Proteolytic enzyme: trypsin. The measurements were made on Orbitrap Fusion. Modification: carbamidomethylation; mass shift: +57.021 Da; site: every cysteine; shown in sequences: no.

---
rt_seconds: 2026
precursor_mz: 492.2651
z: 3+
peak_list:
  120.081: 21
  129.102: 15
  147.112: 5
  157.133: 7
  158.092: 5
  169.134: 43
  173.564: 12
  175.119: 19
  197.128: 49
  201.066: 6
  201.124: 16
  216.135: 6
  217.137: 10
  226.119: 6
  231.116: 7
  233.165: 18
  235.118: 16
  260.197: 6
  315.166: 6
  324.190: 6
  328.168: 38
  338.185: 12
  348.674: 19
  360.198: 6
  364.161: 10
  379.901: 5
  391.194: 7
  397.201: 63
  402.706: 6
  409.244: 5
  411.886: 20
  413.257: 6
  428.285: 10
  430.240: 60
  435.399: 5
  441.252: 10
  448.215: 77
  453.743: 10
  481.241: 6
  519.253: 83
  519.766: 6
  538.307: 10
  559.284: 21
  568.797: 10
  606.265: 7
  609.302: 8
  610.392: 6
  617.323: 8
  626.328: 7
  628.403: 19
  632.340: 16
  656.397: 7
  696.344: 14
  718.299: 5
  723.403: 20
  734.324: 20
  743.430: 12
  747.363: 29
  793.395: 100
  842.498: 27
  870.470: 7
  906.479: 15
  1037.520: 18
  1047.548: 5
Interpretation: AGLPVMLPHEPSAR
Conf.: 99%
Alternative assignments: nothing close
Mods: none; Theoretical neutral mass: 1473.7762 Da; Precursor mass error: -1.9 ppm; Intensity explained: 40%; Bond coverage: 9 of 13; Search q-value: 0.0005; Neutral mass: 1473.773 Da; Residues whose order the peaks leave open: A1-L3, P11-A13
Ions assigned: y7 793.395, y7++ 397.201, y4 430.240, internal PVM 328.168, y5 559.284, y11+++ 411.886, y6++ 348.674, y1 175.119, y9 1037.520, y8 906.479, y6 696.344, y10++ 568.797, internal PVMLP 538.307, internal LPVM 441.252, y8++ 453.743, internal PHE 364.161, y11++ 617.323, y1-NH3 158.092